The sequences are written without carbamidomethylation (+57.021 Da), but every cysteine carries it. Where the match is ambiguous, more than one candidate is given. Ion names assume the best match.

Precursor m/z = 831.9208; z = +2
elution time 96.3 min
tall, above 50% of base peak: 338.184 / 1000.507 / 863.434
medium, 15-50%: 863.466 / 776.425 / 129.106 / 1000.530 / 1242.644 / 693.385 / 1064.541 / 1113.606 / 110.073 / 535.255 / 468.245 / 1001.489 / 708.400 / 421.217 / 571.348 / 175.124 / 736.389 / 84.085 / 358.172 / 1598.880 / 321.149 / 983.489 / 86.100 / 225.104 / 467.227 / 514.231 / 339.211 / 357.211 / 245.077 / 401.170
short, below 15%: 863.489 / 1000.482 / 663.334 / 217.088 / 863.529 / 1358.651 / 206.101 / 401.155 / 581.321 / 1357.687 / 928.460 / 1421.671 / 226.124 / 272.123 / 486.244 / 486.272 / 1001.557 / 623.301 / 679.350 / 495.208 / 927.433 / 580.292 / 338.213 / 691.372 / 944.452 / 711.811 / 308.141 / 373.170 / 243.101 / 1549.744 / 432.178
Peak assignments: immonium H 110.073, y(2)-NH3 321.149, y(2) 338.184, b(3) 357.211, internal KDE 373.170, y(3) 467.227, b(4)-H2O 468.245, b(4) 486.244, y(9)-H2O 2+ 580.292, b(5)-H2O 581.321, b(11) 2+ 663.334, y(5) 693.385, a(6) 708.400, b(6) 736.389, y(6)-CH4SO 776.425, y(8)-CH4SO 1000.507, y(10)-CH4SO 1242.644, y(11) 1421.671, y(12) 1549.744
Assignment: LKDEIHSM[+15.9949]IIEYR
Confidence: 0.99
Modified residues: oxidation on M8
Monoisotopic mass: 1661.8447 Da
Mass error: -10.6 ppm
Residues whose order the peaks leave open: I5-H6, S7-M8, Y12-R13

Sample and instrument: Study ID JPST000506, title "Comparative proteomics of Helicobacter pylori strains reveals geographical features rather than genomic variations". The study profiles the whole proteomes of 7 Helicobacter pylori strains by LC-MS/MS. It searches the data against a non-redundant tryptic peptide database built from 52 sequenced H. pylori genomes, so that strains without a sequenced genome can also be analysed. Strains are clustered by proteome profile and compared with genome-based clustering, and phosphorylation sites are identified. Sample details: organism: Helicobacter pylori. Digestion enzyme: trypsin.